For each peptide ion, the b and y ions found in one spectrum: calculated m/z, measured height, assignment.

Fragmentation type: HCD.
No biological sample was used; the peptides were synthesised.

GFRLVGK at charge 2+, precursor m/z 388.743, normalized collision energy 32
• 361.198 → 100 b3
• 204.134 → 95 y2
• 474.282 → 64 b4
• 630.372 → 59 b6
• 573.351 → 57 b5
• 147.113 → 56 y1
• 572.388 → 17 y5
• 303.203 → 11 y3
• 205.097 → 11 b2
• 360.232 → 8 y6^2
• 416.287 → 7 y4
• 719.456 → 1 y6
• 286.698 → 1 y5^2
• 237.645 → 1 b4^2
• 315.690 → 1 b6^2

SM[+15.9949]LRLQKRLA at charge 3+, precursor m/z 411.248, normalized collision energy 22
• 499.335 → 100 y8^2
• 572.853 → 19 y9^2
• 235.075 → 12 b2
• 442.793 → 11 y7^2
• 487.335 → 8 y4
• 373.205 → 3 b6^2
• 252.634 → 3 b4^2
• 615.394 → 2 y5
• 617.344 → 2 b5
• 504.260 → 1 b4
• 728.478 → 1 y6
• 515.303 → 1 b8^2
• 364.742 → 1 y6^2
• 745.403 → 1 b6
• 348.159 → 1 b3
• 244.171 → 1 y4^2
• 308.200 → 1 y5^2
• 571.845 → 1 b9^2

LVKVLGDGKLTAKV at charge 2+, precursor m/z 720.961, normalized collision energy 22
• 662.422 → 100 b13^2
• 614.885 → 55 y12^2
• 1001.599 → 29 y10
• 888.515 → 28 y9
• 440.323 → 26 b4
• 553.407 → 24 b5
• 1100.667 → 22 y11
• 716.466 → 17 y7
• 725.456 → 12 b7
• 246.181 → 11 y2
• 1195.741 → 9 b12
• 317.218 → 9 y3
• 341.255 → 7 b3
• 213.160 → 6 b2

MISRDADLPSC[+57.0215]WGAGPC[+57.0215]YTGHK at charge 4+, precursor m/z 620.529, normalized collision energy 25
• 789.335 → 100 y14^2
• 789.356 → 100 b7
• 526.559 → 65 y14^3
• 902.440 → 48 b8
• 740.808 → 17 y13^2
• 524.237 → 16 y10^2
• 617.277 → 16 y11^2
• 745.662 → 14 y20^3
• 431.697 → 12 y7^2
• 460.208 → 12 y8^2
• 395.182 → 11 b7^2
• 919.409 → 10 y8
• 697.292 → 9 y12^2
• 783.356 → 8 y21^3
• 862.388 → 8 y7
• 1047.468 → 7 y10
• 451.724 → 6 b8^2
• 605.304 → 6 y5
• 245.132 → 5 b2
• 147.113 → 4 y1
• 495.727 → 4 y9^2
• 442.241 → 3 y4
• 500.250 → 3 b9^2
• 341.193 → 3 y3
• 765.335 → 3 y6
• 564.254 → 3 y15^3
• 465.197 → 3 y12^3
• 990.446 → 3 y9
• 845.877 → 3 y15^2
• 1233.547 → 2 y11
• 603.292 → 2 b5
• 543.766 → 2 b10^2
• 623.781 → 2 b11^2
• 1246.555 → 1 b11
• 1086.525 → 1 b10
• 284.172 → 1 y2

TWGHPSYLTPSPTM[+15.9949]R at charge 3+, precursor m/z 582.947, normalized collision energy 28
• 704.340 → 100 y6
• 352.673 → 85 y6^2
• 520.255 → 47 y4
• 942.447 → 32 b8
• 1043.495 → 26 b9
• 829.363 → 24 b7
• 607.287 → 21 y5
• 260.631 → 14 y4^2
• 522.251 → 14 b9^2
• 482.215 → 14 b4
• 403.197 → 10 y7^2
• 175.119 → 10 y1
• 805.387 → 10 y7
• 471.727 → 8 b8^2
• 288.134 → 5 b2

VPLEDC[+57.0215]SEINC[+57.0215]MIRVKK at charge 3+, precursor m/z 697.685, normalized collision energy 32
• 891.421 → 100 y14^2
• 947.963 → 86 y15^2
• 197.128 → 51 b2
• 826.899 → 48 y13^2
• 147.113 → 39 y1
• 996.489 → 36 y16^2
• 769.386 → 36 y12^2
• 1048.575 → 35 y8
• 530.377 → 27 y4
• 934.532 → 24 y7
• 643.461 → 22 y5
• 930.387 → 18 b8
• 774.502 → 17 y6
• 689.371 → 16 y11^2
• 275.208 → 15 y2
• 524.791 → 14 y8^2
• 1161.659 → 12 y9
• 310.213 → 12 b3
• 859.389 → 10 b14^2
• 439.255 → 10 b4
• 581.333 → 10 y9^2
• 374.276 → 7 y3
• 467.770 → 6 y7^2
• 1377.734 → 6 y11
• 801.345 → 5 b7
• 645.855 → 5 y10^2
• 1290.702 → 5 y10
• 972.971 → 5 b16^2
• 714.313 → 5 b6
• 554.282 → 4 b5
• 1043.471 → 4 b9
• 908.923 → 3 b15^2
• 1157.514 → 2 b10
• 387.755 → 2 y6^2
• 1537.765 → 1 y12
• 1652.792 → 1 y13
• 322.234 → 1 y5^2

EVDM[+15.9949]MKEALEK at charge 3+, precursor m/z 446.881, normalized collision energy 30
• 555.762 → 100 y9^2
• 147.113 → 58 y1
• 589.319 → 36 y5
• 498.249 → 36 y8^2
• 276.155 → 31 y2
• 460.277 → 27 y4
• 717.414 → 25 y6
• 424.731 → 22 y7^2
• 848.455 → 20 y7
• 389.239 → 20 y3
• 359.211 → 10 y6^2
• 605.296 → 7 y10^2
• 229.118 → 3 b2

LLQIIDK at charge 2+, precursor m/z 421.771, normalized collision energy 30
• 616.366 → 100 y5
• 729.451 → 79 y6
• 375.224 → 71 y3
• 262.140 → 71 y2
• 488.308 → 53 y4
• 355.234 → 46 b3
• 227.175 → 39 b2
• 147.113 → 29 y1
• 468.318 → 5 b4
• 365.229 → 5 y6^2

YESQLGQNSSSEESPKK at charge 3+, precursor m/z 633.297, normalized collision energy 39
• 372.261 → 100 y3
• 293.113 → 97 b2
• 804.410 → 71 y7
• 891.442 → 67 y8
• 459.293 → 63 y4
• 1277.597 → 46 y12
• 978.474 → 38 y9
• 1092.517 → 37 y10
• 147.113 → 36 y1
• 588.335 → 33 y5
• 508.204 → 27 b4
• 717.378 → 23 y6
• 275.208 → 20 y2
• 1390.681 → 16 y13
• 639.302 → 14 y12^2
• 621.288 → 11 b5

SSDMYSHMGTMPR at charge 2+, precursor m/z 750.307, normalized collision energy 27
• 916.413 → 100 y8
• 561.281 → 65 y5
• 692.322 → 60 y6
• 829.381 → 58 y7
• 605.762 → 56 y10^2
• 1079.476 → 50 y9
• 290.098 → 49 b3
• 663.275 → 31 y11^2
• 540.242 → 29 y9^2
• 1325.496 → 25 b12
• 939.333 → 24 b8
• 808.293 → 23 b7
• 272.172 → 22 y2
• 421.139 → 11 b4
• 403.212 → 11 y3
• 584.202 → 9 b5
• 1097.403 → 9 b10
• 415.194 → 7 y7^2
• 671.234 → 7 b6
• 458.710 → 6 y8^2
• 706.791 → 5 y12^2